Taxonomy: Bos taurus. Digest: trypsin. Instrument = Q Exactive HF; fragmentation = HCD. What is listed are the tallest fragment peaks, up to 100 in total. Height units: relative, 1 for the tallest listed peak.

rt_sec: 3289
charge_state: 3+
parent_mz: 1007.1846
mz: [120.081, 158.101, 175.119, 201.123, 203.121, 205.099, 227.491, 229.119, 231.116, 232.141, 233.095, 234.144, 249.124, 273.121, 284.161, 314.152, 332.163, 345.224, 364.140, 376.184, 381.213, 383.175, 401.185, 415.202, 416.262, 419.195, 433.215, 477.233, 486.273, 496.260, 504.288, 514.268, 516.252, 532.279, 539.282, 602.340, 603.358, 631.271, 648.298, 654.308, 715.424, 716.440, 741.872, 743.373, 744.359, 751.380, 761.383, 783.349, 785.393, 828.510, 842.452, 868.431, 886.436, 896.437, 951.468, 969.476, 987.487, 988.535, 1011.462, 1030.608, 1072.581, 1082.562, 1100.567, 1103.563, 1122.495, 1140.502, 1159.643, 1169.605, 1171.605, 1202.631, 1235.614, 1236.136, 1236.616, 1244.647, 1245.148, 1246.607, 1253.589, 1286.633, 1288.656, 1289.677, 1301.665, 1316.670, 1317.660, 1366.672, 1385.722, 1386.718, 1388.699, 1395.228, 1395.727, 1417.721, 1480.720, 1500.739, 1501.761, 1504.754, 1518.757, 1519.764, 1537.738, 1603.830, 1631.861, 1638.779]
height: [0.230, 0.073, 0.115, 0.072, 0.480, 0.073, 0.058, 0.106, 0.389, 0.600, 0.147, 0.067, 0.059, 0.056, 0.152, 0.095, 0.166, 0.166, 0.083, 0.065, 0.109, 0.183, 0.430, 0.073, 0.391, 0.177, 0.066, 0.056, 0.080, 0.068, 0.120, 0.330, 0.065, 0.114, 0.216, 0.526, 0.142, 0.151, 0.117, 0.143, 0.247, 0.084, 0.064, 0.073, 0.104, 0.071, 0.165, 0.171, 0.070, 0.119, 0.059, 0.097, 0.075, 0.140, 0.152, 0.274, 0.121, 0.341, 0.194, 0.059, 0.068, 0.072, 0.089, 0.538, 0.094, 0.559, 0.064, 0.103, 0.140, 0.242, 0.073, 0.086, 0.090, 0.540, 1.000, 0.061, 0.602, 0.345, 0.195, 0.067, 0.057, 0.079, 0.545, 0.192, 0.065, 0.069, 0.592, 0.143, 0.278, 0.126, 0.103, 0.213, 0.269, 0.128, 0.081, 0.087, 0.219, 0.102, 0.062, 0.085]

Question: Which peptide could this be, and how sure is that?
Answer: MVTSIPGREPTFTTIADVDC[+57.0215]LLWAIGR
Match confidence: 0.99
Not ruled out: nothing close

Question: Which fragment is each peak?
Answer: 120.081: imm. F | 175.119: y1 | 201.123: int(VT) | 203.121: a2 | 231.116: b2 | 232.141: y2 | 249.124: int(TF) | 314.152: b3-H2O | 332.163: b3 | 345.224: y3 | 401.185: b4-H2O | 416.262: y4 | 419.195: b4 | 504.288: a5 | 514.268: b5-H2O | 532.279: b5 | 602.340: y5 | 715.424: y6 | 751.380: b14-NH3^2+ | 828.510: y7 | 842.452: b8 | 988.535: y8 | 1103.563: y9 | 1169.605: b11 | 1202.631: y10 | 1235.614: y22-H2O^2+ | 1236.136: y22-NH3^2+ | 1244.647: y22^2+ | 1245.148: y22^2+ 13C | 1316.670: b12 | 1317.660: y11 | 1386.718: y25-NH3^2+ | 1388.699: y12 | 1395.228: y25^2+ | 1395.727: y25^2+ 13C | 1417.721: b13 | 1500.739: b14-H2O | 1501.761: y13 | 1518.757: b14 | 1519.764: b14 13C | 1631.861: b15
Looks chimeric with: LDFTGNLIEDIEDGTFSK (2+), giving 229.119: b2 | 234.144: y2 | 376.184: b3 | 381.213: y3 | 477.233: b4 | 539.282: y5 | 648.298: b6 | 654.308: y6 | 761.383: b7 | 783.349: y7 | 896.437: y8 | 1011.462: y9 | 1140.502: y10 | 1253.589: y11 | 1366.672: y12 | 1480.720: y13 | 1537.738: y14 | 1638.779: y15